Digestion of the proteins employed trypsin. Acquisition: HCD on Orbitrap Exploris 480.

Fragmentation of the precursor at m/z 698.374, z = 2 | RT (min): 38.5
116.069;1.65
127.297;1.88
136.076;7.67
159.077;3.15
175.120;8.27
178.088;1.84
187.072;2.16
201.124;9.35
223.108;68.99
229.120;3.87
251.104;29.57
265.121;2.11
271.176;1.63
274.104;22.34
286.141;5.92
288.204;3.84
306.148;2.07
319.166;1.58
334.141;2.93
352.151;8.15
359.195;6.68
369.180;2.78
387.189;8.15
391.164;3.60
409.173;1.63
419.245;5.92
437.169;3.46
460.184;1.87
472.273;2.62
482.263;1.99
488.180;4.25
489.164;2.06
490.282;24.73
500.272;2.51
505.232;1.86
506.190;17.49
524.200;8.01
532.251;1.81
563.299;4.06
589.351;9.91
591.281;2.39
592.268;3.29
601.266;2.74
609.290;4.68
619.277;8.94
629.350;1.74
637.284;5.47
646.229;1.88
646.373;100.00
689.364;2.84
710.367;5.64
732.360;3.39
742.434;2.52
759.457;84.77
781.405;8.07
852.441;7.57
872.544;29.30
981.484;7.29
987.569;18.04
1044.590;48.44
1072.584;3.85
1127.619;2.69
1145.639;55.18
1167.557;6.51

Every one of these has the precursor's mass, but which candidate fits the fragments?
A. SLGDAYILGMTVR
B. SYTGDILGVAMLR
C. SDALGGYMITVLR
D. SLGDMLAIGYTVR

B

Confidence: 99%
Marked peaks: 646.373 = y6 | 759.457 = y7 | 223.108 = a2 | 1145.639 = y11 | 1044.590 = y10 | 251.104 = b2 | 872.544 = y8 | 490.282 = y4 | 274.104 = internal TGD | 987.569 = y9 | 506.190 = b5-18 | 589.351 = y5 | 619.277 = b6-18 | 175.120 = y1 | 352.151 = b3 | 387.189 = internal TGDI | 524.200 = b5 | 136.076 = immonium Y | 419.245 = y3 | 637.284 = b6 | 609.290 = a6 | 288.204 = y2 | 391.164 = b4-18 | 437.169 = internal YTGD | 732.360 = b7-18 | 159.077 = internal TG | 334.141 = b3-18 | 689.364 = precursor-18^2+ | 1127.619 = y11-18 | 472.273 = y4-18 | 742.434 = y7-17 | 265.121 = internal YT | 629.350 = y6-17 | 271.176 = y2-17 | 409.173 = b4
Probable second peptide in the scan: DLGEEAAFSLMGR, charge 2, m/z 698.34; its peaks: 229.120 = b2 | 286.141 = b3 | 563.299 = y5 | 710.367 = y6 | 781.405 = y7 | 852.441 = y8 | 981.484 = y9 | 1167.557 = y11